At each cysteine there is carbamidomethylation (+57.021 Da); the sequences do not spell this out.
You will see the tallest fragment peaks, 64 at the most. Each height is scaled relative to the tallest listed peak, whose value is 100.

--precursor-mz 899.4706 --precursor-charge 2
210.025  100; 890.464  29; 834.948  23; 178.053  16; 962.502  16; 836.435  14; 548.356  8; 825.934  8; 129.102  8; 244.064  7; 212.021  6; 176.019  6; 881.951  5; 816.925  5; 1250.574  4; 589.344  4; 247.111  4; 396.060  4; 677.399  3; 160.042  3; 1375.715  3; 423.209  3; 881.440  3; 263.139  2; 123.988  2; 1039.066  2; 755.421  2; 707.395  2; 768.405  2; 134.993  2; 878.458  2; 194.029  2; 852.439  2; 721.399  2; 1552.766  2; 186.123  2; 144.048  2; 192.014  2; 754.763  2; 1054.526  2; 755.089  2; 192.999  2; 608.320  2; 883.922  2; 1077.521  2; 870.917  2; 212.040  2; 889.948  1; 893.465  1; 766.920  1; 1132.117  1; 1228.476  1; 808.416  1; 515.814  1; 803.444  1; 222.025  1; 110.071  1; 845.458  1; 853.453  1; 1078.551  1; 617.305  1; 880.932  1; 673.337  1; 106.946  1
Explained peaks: 110.071 H immonium, 423.209 b3, 548.356 y4, 608.320 b5, 673.337 b12-H2O 2+, 721.399 b6, 808.416 b14-NH3 2+, 816.925 b14 2+, 825.934 y14-H2O 2+, 834.948 y14 2+, 836.435 b7, 890.464 prec-H2O 2+, 893.465 b8, 962.502 y8, 1077.521 y9, 1250.574 b11, 1375.715 y12
Best match: EHRGKLDGNQDLIRF (0.99)
Theoretical neutral mass: 1796.9282 Da
Bond coverage: 8 of 14
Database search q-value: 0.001
Source protein: Isocitrate dehydrogenase [NADP], mitochondrial (IDH2, P48735)
Location: 380-394
Species: Homo sapiens
Residues the ladder does not order: H2-R3, G4-K5, N9-D11, L12-R14

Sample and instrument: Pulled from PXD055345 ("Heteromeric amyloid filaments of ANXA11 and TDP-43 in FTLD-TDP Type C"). The origin of the sample is Homo sapiens. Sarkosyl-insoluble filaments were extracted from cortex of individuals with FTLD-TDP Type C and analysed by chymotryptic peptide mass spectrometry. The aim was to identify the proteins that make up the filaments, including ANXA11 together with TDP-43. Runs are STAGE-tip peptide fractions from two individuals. The proteins underwent chymotrypsin digestion. Spectra from Q Exactive Plus, fragmentation method HCD.